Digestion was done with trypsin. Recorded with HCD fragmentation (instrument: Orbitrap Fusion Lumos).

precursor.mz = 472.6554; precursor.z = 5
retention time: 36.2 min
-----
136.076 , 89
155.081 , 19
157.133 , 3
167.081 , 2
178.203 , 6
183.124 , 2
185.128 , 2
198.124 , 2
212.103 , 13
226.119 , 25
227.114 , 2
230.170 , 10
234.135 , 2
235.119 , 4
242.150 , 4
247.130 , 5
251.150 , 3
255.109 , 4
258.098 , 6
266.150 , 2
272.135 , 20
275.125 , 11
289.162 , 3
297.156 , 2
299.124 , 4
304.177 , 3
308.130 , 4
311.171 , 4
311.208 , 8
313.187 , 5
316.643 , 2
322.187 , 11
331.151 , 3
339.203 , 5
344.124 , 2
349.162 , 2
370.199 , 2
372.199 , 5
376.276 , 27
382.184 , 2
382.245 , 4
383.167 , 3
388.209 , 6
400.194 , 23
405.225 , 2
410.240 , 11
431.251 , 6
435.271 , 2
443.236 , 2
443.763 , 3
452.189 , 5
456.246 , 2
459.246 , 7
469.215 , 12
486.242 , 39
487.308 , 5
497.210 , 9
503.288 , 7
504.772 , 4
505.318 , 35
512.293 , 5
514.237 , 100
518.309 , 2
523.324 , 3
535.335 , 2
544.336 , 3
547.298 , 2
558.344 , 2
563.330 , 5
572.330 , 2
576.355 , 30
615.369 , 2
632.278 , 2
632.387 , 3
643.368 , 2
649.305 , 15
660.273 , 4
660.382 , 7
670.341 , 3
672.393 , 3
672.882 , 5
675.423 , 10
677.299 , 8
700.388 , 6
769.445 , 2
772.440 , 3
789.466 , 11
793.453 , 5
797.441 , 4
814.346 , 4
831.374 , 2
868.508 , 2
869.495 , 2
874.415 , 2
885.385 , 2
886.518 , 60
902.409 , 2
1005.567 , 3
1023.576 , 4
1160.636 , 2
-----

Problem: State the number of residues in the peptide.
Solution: 19 amino acid residues.

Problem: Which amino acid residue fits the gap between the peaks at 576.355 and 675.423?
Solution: The peaks are 99.068 apart, matching valine (V) with residue mass 99.068.

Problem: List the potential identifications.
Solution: RDQNYPGAIAIHHPNVAEK[+229.1629]
Est. probability: 0.99

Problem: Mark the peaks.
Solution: 136.076 is Imm-Y | 155.081 is PG internal | 157.133 is AI-CO internal | 185.128 is AI internal | 212.103 is PN internal | 226.119 is PGA internal | 230.170 is cleaved tag | 235.119 is HP internal | 242.150 is GAI internal | 247.130 is HH-CO internal | 251.150 is IH internal | 255.109 is b2-NH3 | 272.135 is b2 | 275.125 is HH internal | 311.171 is PNV internal | 313.187 is GAIA internal | 322.187 is AIH internal | 339.203 is PGAI internal | 349.162 is HPN internal | 372.199 is a3 | 376.276 is y1 | 382.184 is b3-H2O | 383.167 is b3-NH3 | 388.209 is IHH internal | 400.194 is b3 | 410.240 is PGAIA internal | 435.271 is IAIH internal | 443.763 is y6++ | 459.246 is AIHH internal | 486.242 is a4 | 487.308 is y2-H2O | 497.210 is b4-NH3 | 503.288 is y7-H2O++ | 505.318 is y2 | 512.293 is y7++ | 514.237 is b4 | 523.324 is PGAIAI internal | 558.344 is y3-H2O | 576.355 is y3 | 649.305 is a5 | 660.273 is b5-NH3 | 672.882 is y10++ | 675.423 is y4 | 677.299 is b5 | 772.440 is y5-NH3 | 789.466 is y5 | 793.453 is y13++ | 814.346 is b7-NH3 | 831.374 is b7 | 868.508 is y6-H2O | 869.495 is y6-NH3 | 874.415 is a8 | 885.385 is b8-NH3 | 886.518 is y6 | 902.409 is b8 | 1005.567 is y7-H2O | 1023.576 is y7 | 1160.636 is y8

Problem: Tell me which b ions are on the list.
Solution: b2, b3, b4, b5, b7 and b8.

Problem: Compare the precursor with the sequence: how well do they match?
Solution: The theoretical m/z is 472.6552, which gives an error of +0.4 ppm.